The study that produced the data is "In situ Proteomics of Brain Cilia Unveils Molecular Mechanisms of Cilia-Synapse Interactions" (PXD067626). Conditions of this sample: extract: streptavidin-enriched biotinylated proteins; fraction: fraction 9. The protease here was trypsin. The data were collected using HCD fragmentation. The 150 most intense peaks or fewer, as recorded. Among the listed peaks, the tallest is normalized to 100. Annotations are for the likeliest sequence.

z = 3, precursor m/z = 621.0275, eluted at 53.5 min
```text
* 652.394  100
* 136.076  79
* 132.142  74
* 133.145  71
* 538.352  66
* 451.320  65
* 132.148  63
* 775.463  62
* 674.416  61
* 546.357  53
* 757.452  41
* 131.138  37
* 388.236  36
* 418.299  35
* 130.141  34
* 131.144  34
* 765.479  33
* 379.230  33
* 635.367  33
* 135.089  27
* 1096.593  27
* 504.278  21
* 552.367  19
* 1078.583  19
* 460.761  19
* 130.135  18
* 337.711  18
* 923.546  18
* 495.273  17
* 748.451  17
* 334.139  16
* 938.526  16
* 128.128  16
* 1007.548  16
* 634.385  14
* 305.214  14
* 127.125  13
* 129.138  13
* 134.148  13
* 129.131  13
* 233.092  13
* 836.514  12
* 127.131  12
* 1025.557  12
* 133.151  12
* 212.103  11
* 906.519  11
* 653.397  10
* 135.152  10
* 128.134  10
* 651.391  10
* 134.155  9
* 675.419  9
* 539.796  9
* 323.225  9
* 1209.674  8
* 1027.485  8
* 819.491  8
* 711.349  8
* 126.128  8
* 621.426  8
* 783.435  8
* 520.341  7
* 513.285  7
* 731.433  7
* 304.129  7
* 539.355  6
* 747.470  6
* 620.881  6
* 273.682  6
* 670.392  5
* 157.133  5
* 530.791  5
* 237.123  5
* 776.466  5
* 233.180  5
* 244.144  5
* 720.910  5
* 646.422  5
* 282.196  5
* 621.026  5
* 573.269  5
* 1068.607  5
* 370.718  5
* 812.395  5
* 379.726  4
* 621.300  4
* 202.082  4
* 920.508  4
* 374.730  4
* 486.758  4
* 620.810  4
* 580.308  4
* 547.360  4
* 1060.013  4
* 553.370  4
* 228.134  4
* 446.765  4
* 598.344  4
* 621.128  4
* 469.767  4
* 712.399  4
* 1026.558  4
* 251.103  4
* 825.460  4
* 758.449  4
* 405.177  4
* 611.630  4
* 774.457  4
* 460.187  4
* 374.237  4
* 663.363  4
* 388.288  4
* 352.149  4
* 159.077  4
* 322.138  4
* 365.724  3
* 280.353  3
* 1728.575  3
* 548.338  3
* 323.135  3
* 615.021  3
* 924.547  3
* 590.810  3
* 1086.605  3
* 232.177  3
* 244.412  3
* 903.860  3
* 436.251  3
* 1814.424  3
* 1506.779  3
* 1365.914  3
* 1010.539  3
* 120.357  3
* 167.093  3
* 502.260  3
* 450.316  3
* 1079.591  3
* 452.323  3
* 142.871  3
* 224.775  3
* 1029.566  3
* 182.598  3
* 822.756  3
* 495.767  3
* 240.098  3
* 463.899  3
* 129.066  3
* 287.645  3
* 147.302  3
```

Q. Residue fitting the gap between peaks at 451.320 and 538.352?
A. The gap comes to 87.032. The residue that fits is serine (S), residue mass 87.032.

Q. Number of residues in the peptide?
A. Its length is 11 residues.

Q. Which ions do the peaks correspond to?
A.
y(1): 451.320
y(2): 538.352
y(3): 652.394
y(4): 765.479
y(5): 836.514
y(6): 923.546
y(7): 1086.605
b(1): 418.299
b(2): 546.357
b(3): 674.416
b(4): 775.463
b(5): 938.526
b(6): 1025.557
b(7): 1096.593
b(8): 1209.674
y(2)-H2O: 520.341
y(3)-H2O: 634.385
y(3)-NH3: 635.367
y(4)-H2O: 747.470
y(4)-NH3: 748.451
y(4)-H2O(2+): 374.237
y(4)-NH3(2+): 374.730
y(5)-NH3: 819.491
y(6)-NH3: 906.519
y(7)-H2O: 1068.607
b(4)-H2O: 757.452
b(5)-H2O: 920.508
b(6)-H2O: 1007.548
b(7)-H2O: 1078.583
a(3): 646.422
precursor-H2O(3+): 615.021
precursor(3+): 621.026
int SA: 159.077
int NS: 202.082
int LN: 228.134
int YS-H2O: 233.092
int YS: 251.103
int YSA-H2O: 304.129
int YSA: 322.138
int TYS-H2O: 334.139
int TYS: 352.149
immonium Y: 136.076
whole tag: 305.214
reporter ion: 126.128
reporter ion: 127.125
reporter ion: 127.131
reporter ion: 128.128
reporter ion: 128.134
reporter ion: 129.131
reporter ion: 129.138
reporter ion: 130.135
reporter ion: 130.141
reporter ion: 131.138
reporter ion: 131.144
reporter ion: 132.142
reporter ion: 132.148
reporter ion: 133.145
reporter ion: 133.151
reporter ion: 134.148
reporter ion: 134.155
reporter ion: 135.152
y(1)+i: 452.323
y(2)+i: 539.355
b(2)+i: 547.360
y(3)+i: 653.397
b(3)+i: 675.419
b(4)-H2O+i: 758.449
b(4)+i: 776.466
y(6)+i: 924.547
b(6)+i: 1026.558
b(7)-H2O+i: 1079.591

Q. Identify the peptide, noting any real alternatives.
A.
1. (tmtpro)-LQQTYSALNSK(tmtpro), probability 99%

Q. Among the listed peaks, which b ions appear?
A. b1, b2, b3, b4, b5, b6, b7 and b8.